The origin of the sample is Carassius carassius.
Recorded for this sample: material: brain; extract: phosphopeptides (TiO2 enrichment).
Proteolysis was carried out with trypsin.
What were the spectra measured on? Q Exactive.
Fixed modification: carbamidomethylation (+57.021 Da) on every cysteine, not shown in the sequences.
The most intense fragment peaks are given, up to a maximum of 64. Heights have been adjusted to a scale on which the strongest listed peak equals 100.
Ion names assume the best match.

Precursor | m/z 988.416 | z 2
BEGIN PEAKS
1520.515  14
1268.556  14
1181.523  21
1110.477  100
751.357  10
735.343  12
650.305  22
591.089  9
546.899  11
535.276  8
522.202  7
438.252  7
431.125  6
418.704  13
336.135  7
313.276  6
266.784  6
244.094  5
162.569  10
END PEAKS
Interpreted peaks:
m/z 735.343: y7
m/z 1110.477: y10 +PYD
m/z 1181.523: y11 +A
m/z 1268.556: y12 +S
m/z 336.135: b3 +MGF
m/z 522.202: b5 +AD
Best hit: MGFADWSAPYDSSQSGNR - 90%
Elemental formula: C84H118N24O30S
Bonds covered: 6 of 17
Protein match: Constitutive coactivator of PPAR-gamma-like protein 2 (LOC113094661, A0A6P6P4W7)
Residues: 434-451
Stretches of unproven order: M1-F3, A4-D5, P9-D11, S12-R18